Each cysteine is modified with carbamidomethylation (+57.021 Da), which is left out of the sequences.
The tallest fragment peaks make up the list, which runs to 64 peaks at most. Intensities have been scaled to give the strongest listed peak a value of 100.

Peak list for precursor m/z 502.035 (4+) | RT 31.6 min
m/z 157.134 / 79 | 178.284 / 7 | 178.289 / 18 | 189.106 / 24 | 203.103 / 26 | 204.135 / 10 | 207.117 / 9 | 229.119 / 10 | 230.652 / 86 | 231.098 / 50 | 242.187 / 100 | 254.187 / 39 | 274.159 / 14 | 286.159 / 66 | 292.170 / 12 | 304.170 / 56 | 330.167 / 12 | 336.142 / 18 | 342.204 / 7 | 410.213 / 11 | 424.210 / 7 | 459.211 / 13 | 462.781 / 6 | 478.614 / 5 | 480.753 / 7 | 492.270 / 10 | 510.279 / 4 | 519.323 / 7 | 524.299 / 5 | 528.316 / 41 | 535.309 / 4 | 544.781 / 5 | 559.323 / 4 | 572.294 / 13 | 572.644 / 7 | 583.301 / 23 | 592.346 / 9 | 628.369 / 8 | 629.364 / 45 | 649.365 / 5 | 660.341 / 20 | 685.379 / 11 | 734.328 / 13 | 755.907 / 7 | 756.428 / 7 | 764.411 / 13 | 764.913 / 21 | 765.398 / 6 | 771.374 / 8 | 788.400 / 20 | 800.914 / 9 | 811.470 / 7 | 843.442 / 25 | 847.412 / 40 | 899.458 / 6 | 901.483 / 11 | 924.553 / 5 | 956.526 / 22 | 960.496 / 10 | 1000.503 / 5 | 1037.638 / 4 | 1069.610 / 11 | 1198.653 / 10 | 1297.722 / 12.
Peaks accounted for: 204.135 -> y2 +GK, 528.316 -> y5 +PNI, 756.428 -> y7 +VE, 330.167 -> b3 +DTL
Call: DTLLQLLFTFGVEPNIGK
How sure: strong
Theoretical neutral mass: 2004.0932 Da; Bond coverage: 4 of 17; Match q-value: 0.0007; Protein's organism: Escherichia coli; Precursor neutral mass: 2004.111 Da; Order not fixed by the main ion series: D1-L3, L4-G11, V12-E13, P14-I16, G17-K18

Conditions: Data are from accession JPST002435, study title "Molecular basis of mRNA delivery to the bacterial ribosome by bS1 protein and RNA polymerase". The sample was sourced from Escherichia coli. Protein cleavage by trypsin. Fragmentation by HCD; spectra measured on Orbitrap Fusion Lumos.